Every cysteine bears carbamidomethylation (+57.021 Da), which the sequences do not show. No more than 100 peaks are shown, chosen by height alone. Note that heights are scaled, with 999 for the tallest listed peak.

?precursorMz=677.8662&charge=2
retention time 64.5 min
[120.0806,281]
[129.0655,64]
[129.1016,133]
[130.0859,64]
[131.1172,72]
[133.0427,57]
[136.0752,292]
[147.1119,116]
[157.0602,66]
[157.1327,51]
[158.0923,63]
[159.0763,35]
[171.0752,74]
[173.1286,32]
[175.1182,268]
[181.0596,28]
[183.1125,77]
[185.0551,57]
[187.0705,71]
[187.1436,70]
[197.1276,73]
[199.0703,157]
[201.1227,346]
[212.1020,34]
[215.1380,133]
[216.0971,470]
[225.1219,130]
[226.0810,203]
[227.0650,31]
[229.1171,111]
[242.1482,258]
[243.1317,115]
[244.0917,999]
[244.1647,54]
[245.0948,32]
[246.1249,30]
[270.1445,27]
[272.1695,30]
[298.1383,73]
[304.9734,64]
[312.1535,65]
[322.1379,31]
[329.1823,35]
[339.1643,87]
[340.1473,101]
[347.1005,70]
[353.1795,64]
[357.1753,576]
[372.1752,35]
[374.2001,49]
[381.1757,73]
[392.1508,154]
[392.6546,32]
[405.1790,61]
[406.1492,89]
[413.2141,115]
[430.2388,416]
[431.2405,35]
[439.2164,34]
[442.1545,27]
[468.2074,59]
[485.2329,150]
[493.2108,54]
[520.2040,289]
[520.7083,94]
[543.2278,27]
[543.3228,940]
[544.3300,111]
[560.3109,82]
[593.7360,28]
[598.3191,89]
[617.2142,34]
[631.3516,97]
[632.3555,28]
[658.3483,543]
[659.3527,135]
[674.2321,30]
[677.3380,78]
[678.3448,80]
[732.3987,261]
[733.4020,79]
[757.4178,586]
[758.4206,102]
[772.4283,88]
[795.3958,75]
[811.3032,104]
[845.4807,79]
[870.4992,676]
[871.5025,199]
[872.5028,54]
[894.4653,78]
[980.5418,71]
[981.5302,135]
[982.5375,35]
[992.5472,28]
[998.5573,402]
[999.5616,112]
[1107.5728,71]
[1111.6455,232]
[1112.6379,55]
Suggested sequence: NELQLVDLPTGR
Confidence: 0.99
Mods: none
Monoisotopic mass: 1353.7252 Da
Error: -5.4 ppm
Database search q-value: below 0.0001
Observed mass: 1353.718 Da
Residues whose order the peaks leave open: N1-E2, P9-G11
Annotation:
158.0923 y1-NH3
159.0763 int(TG)
175.1182 y1
201.1227 int(DL-CO)
215.1380 int(EL-CO)
216.0971 a2
225.1219 int(EL-H2O)
226.0810 b2-H2O
227.0650 b2-NH3
229.1171 int(DL)
242.1482 int(LQ)
243.1317 int(EL)
244.0917 b2
245.0948 b2 13C
329.1823 a3
339.1643 b3-H2O
340.1473 b3-NH3
357.1753 b3
413.2141 y4-NH3
430.2388 y4
431.2405 y4 13C
468.2074 b4-NH3
485.2329 b4
543.3228 y5
544.3300 y5 13C
598.3191 b5
658.3483 y6
659.3527 y6 13C
757.4178 y7
758.4206 y7 13C
870.4992 y8
871.5025 y8 13C
872.5028 y8 13C2
980.5418 y9-H2O
981.5302 y9-NH3
982.5375 y9-NH3 13C
998.5573 y9
999.5616 y9 13C
1111.6455 y10

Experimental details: This one is from Mus musculus. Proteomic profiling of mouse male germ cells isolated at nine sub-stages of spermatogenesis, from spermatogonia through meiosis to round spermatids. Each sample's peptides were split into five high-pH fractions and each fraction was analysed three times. Recorded for this sample: material: male germ cells; fraction: fraction 1. The enzyme used for digestion was trypsin. Instrument: Q Exactive HF, HCD.